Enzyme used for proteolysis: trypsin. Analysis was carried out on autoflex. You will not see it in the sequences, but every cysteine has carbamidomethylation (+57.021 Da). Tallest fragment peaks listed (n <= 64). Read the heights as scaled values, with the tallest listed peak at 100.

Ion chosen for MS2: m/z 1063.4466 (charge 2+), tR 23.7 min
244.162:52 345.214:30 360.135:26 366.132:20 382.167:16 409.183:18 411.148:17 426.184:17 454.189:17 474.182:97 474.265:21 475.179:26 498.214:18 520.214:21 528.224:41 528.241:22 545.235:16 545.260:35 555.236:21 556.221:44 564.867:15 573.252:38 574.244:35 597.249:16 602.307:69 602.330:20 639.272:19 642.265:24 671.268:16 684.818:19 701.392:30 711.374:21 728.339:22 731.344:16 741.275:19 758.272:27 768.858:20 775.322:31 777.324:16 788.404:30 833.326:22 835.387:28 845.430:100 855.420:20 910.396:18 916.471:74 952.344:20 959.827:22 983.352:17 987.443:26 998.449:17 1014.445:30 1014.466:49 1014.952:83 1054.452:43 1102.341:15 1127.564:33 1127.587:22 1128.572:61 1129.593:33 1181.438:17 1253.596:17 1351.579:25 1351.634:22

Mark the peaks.
mz,ion
244.162,y_2
345.214,y_3
602.307,y_5
701.392,y_6
788.404,y_7
845.430,y_8
916.471,y_9
1127.564,y_11
1351.579,y_13
777.324,y_15^2
360.135,b_3
474.182,b_4
573.252,b_5
775.322,b_7
639.272,y_12-NH3^2
1253.596,y_13-H3PO4
684.818,y_14-H3PO4^2
728.339,y_15-H3PO4^2
555.236,b_5-H2O
556.221,b_5-NH3
642.265,b_6-H2O
758.272,b_7-NH3
1014.466,precursor-H3PO4^2
1054.452,precursor-H2O^2

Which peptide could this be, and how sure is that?
1) TEENVSDGS[+79.9663]PNAGSVEQTPK [98%]

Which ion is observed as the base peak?
m/z 845.430 is identified as y_8, representing the last 8 residues (GSVEQTPK), charge 1+.

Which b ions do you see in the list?
b3, b4, b5 and b7.

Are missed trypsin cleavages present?
No missed sites.